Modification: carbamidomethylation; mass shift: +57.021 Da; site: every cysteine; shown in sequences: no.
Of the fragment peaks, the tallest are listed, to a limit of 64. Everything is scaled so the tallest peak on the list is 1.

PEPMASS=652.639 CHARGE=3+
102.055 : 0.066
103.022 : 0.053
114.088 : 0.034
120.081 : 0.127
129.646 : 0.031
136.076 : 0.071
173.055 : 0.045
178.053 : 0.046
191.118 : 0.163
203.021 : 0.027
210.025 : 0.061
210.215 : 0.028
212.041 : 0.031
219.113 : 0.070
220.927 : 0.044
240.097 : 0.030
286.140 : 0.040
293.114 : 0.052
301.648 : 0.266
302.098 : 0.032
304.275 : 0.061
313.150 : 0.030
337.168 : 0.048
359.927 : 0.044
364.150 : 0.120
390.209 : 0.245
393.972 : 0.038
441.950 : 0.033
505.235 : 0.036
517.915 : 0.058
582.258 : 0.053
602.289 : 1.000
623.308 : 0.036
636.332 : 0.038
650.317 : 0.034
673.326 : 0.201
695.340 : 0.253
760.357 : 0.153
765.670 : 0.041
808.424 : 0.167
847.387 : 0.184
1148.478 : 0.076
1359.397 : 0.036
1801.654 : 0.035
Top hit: AFYEALIGDESSAPDSQR
Posterior probability: 99%
Mods: none; Chemical formula: C84H126N22O32; Calculated monoisotopic mass: 1954.8908 Da; Taxon: Homo sapiens; Precursor neutral mass: 1954.895 Da
Peak labels: 102.055 is imm(E), 120.081 is imm(F), 136.076 is imm(Y), 173.055 is GD internal, 191.118 is a2, 219.113 is b2, 286.140 is IGD internal, 293.114 is YE internal, 301.648 is y5(2+), 302.098 is GDE internal, 337.168 is y6(2+), 364.150 is YEA internal, 390.209 is y3, 505.235 is y4, 582.258 is b5, 602.289 is y5, 673.326 is y6, 695.340 is b6, 760.357 is y7, 808.424 is b7, 847.387 is y8, 1148.478 is y11

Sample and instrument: Sample: Homo sapiens. The sample: strain: U2OS; material: cells; method: Q Exactive HF; fraction: F1. Digestion: trypsin. MS/MS fragmentation: HCD.